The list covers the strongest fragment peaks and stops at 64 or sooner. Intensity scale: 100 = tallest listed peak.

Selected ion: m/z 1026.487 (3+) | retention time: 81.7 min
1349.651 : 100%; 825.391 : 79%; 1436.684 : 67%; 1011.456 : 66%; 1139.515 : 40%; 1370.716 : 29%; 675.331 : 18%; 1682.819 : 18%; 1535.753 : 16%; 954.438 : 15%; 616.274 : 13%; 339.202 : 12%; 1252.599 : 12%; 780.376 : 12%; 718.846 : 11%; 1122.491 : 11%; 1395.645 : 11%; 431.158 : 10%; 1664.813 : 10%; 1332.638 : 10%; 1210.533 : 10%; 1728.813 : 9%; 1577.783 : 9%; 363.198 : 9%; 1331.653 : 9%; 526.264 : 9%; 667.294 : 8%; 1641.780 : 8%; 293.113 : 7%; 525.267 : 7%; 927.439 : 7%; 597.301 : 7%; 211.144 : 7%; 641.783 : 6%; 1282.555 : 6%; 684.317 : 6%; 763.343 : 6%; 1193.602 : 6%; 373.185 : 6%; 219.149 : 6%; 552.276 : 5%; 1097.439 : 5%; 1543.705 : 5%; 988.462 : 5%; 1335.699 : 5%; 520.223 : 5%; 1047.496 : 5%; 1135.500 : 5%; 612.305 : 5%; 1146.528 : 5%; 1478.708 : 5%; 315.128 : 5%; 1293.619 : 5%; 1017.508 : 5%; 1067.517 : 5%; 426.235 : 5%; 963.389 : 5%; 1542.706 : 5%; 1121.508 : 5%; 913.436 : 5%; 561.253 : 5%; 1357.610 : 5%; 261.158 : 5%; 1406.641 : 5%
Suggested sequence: GKPEGM(+15.99)PFQM(+15.99)FIFVSPIQGEPMAYTSR
Conf.: 0.99
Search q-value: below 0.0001; Precursor neutral mass: 3076.439 Da; Stretches of unproven order: G1-M6, P7-Q9, P21-M22, T25-R27
Ions assigned: {"211.144": "internal PI", "261.158": "internal FI", "315.128": "internal QGE", "339.202": "internal PIQ", "363.198": "y3", "373.185": "internal PFQ", "426.235": "internal SPIQ", "431.158": "internal PEGM(+15.99)", "520.223": "internal M(+15.99)PFQ", "525.267": "internal PIQGE", "526.264": "y4", "552.276": "b6-CH4SO", "561.253": "y10-H2O++", "597.301": "y5", "616.274": "b6", "641.783": "b11++", "667.294": "internal PFQM(+15.99)F", "675.331": "y12++", "718.846": "y13++", "763.343": "b13-NH3++", "780.376": "internal PFQM(+15.99)FI", "825.391": "y7", "913.436": "b16++", "954.438": "y8", "988.462": "b9", "1011.456": "y9", "1121.508": "y10-H2O", "1122.491": "y10-NH3", "1135.500": "b10", "1139.515": "y10", "1252.599": "y11", "1282.555": "b11", "1331.653": "y12-H2O", "1349.651": "y12", "1395.645": "b12", "1436.684": "y13", "1478.708": "b13-CH4SO", "1535.753": "y14", "1542.706": "b13", "1543.705": "b13 isotope", "1577.783": "b14-CH4SO", "1641.780": "b14", "1664.813": "y15-H2O", "1682.819": "y15", "1728.813": "b15"}

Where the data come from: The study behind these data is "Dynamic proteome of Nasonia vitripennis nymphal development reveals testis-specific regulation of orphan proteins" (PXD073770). This one is from Nasonia vitripennis. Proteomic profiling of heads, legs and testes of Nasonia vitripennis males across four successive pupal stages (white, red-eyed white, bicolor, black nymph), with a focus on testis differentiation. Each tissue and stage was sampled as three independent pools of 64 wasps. The sample was digested using trypsin. Data were collected on Q Exactive HF.